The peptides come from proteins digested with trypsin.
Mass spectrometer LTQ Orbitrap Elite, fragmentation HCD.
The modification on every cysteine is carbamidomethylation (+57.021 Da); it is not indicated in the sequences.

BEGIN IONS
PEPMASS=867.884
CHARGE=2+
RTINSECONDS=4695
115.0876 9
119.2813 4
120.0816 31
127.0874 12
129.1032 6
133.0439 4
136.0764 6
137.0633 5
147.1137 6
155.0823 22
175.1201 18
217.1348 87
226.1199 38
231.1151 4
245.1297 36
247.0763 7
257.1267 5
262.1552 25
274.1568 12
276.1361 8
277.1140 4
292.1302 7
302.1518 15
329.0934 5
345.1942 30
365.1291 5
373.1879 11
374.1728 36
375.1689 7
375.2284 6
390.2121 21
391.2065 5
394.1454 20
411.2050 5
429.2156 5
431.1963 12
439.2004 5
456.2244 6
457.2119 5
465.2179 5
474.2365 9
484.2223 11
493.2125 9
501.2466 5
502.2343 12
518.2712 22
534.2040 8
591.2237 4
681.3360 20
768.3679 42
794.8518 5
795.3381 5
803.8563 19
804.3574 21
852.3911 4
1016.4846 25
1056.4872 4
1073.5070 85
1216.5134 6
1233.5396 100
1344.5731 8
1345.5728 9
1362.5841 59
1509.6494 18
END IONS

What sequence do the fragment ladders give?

Precursor m/z = 867.884, charge = 2+, neutral mass = 1733.753 Da.

y ions: C-terminus first, starting mass water plus a proton (19.018):
y1 175.1201: +156.1023 = R
y2 262.1552: +87.0351 = S
y3 390.2121: +128.0569 = Q
y4 518.2712: +128.0591 = Q
y5 681.3360: +163.0648 = Y
y6 768.3679: +87.0319 = S
y8 1016.4846: +248.1167 = a gap that may be F + T (this step gives no order)
y9 1073.5070: +57.0224 = G
y10 1233.5396: +160.0326 = C(+57.02)
y11 1362.5841: +129.0445 = E
y12 1509.6494: +147.0653 = F
Beyond the last y ion, up to the whole peptide (MH+): 225.11 = a gap that may be P + Q (this step gives no order)

b series (read from the N-terminus; start 1.007, a proton):
b ion 226.1199: +225.1126 = a gap that may be P + Q (this step gives no order)
b ion 373.1879: +147.0680 = F
b ion 502.2343: +129.0464 = E

Reading, N- to C-terminus: [225.1126]FECG[248.1167]SYQQSR (unresolved stretches are given as masses).

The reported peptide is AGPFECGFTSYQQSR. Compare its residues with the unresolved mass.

225.1126 = AGP (calculated 225.111)
248.1167 = FT (calculated 248.116)
Peptide mass: 1733.747 Da (calculated).

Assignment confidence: 0.99
Peak identities:
ion	m/z
immonium F	120.08
int. GP-CO	127.09
immonium C(cam)	133.04
immonium Y	136.08
int. GP	155.08
y(1)	175.12
int. PF-CO	217.13
b(3)	226.12
int. PF	245.13
int. QQ	257.13
y(2)	262.16
int. YQ	292.13
int. GPF	302.15
a(4)	345.19
int. CGF	365.13
b(4)	373.19
int. PFE	374.17
y(3)	390.21
int. GPFE	431.20
a(5)	474.24
b(5)-H2O	484.22
y(4)-NH3	501.25
b(5)	502.23
y(4)	518.27
int. PFEC	534.20
int. PFECG	591.22
y(5)	681.34
y(6)	768.37
y(13)-H2O(2+)	794.85
y(13)-NH3(2+)	795.34
y(13)(2+)	803.86
y(13)(2+) M+1	804.36
y(7)-NH3	852.39
y(8)	1016.48
y(9)-NH3	1056.49
y(9)	1073.51
y(10)-NH3	1216.51
y(10)	1233.54
y(11)-H2O	1344.57
y(11)-H2O M+1	1345.57
y(11)	1362.58
y(12)	1509.65